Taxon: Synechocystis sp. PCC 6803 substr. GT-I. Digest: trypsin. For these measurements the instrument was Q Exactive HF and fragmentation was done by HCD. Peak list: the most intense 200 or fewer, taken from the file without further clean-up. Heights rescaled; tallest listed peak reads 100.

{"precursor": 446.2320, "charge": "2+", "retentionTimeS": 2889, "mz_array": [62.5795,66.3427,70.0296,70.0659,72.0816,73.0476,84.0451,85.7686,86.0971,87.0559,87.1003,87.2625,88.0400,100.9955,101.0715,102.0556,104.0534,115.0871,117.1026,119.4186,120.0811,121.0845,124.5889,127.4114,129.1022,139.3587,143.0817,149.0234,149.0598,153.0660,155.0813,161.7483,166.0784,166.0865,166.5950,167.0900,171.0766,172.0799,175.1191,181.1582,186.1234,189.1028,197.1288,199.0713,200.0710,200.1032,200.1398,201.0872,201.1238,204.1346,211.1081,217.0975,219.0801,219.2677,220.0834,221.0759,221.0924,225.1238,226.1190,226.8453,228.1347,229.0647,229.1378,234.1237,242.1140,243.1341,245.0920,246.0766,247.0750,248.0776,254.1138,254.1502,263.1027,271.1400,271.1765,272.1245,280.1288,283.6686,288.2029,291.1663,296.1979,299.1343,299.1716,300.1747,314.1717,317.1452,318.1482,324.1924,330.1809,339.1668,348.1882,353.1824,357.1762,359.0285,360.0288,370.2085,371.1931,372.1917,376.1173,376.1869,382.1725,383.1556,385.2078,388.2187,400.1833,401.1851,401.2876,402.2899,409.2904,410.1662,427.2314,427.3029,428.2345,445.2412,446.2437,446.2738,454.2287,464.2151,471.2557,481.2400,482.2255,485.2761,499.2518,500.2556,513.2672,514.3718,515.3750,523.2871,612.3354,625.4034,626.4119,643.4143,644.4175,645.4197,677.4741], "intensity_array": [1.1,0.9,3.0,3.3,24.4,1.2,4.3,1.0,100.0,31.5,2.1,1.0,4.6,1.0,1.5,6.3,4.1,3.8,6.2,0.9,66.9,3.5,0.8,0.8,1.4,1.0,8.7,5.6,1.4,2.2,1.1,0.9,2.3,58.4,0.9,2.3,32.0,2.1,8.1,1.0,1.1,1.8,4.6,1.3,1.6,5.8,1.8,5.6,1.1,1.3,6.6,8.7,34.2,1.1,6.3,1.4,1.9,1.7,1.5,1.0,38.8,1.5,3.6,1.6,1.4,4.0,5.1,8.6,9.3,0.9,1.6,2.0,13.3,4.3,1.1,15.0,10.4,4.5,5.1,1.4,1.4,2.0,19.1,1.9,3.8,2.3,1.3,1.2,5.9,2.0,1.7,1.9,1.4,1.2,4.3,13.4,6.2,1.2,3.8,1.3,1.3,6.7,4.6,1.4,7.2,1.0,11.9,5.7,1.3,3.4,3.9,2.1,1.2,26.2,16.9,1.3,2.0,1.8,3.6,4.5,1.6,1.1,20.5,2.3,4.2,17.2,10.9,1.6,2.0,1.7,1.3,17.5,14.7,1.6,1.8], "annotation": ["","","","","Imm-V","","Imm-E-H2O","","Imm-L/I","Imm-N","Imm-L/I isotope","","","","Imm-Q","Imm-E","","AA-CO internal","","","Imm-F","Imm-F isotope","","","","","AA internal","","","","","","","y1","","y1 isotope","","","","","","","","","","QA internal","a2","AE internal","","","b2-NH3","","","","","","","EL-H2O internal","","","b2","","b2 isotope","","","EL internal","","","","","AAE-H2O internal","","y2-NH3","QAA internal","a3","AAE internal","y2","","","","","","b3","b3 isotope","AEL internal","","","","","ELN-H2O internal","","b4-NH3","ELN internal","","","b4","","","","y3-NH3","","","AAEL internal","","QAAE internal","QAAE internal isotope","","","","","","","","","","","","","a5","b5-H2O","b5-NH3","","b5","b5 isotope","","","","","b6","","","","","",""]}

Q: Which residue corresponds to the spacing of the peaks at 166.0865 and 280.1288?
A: The gap amounts to 114.0423; the matching residue is asparagine (N) at residue mass 114.0429.

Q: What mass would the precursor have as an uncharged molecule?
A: The neutral mass is 890.449 Da, from (m/z − 1.00728) × 2.

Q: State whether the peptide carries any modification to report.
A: No reportable modification.

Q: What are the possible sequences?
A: VQAAELNF, probability 0.99
Probable second peptide in the scan: DMEIILR (2+, m/z 445.24): y1 175.1191, b2 247.0750, y2 288.2029, b3 376.1173, y3 401.2876, y4 514.3718, y5 643.4143